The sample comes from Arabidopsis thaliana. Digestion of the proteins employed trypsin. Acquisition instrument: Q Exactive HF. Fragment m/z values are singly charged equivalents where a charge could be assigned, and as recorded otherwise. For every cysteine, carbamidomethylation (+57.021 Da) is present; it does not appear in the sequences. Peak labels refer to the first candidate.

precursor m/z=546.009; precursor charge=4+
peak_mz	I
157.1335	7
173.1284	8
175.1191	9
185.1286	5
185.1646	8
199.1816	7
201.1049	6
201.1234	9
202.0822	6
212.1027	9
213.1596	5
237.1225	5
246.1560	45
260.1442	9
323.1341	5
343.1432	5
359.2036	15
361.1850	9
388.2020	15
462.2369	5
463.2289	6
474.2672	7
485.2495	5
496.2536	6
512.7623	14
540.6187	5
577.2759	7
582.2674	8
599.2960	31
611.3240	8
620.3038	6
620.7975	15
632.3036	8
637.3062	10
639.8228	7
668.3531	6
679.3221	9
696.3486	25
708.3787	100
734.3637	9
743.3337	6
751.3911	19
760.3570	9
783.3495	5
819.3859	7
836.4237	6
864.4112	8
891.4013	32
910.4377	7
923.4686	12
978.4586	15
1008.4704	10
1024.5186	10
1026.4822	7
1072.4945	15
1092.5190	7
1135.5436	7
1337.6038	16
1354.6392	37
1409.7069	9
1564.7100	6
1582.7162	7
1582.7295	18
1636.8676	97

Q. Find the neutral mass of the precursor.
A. It comes to 2180.007 Da, via (m/z − 1.00728) × 4.

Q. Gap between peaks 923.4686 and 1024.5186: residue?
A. A gap of 101.0500 fits threonine (T), residue mass 101.0477.

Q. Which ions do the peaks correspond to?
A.
175.1191  y1 +R
246.1560  y2 +A
361.1850  y3 +D
474.2672  y4 +L
611.3240  y5 +H
708.3787  y6 +P
923.4686  y8 +SQ
462.2369  y8^2
1024.5186  y9 +T
512.7623  y9^2
577.2759  y10^2 +E
620.7975  y11^2 +S
1354.6392  y12 +N
743.3337  y13^2 +M
1582.7295  y14 +P
260.1442  b2 +MK
388.2020  b3 +Q
485.2495  b4 +P
599.2960  b5 +N
696.3486  b6 +P
1135.5436  y10-18
1337.6038  y12-17
1564.7100  y14-18
783.3495  y14-17^2
582.2674  b5-17
679.3221  b6-17
668.3531  a6
202.0822  internal NS
212.1027  internal PN
343.1432  internal NPM
463.2289  internal PHLD

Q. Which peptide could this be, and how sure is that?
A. MKQPNPMNSETSQPHLDAR (99%)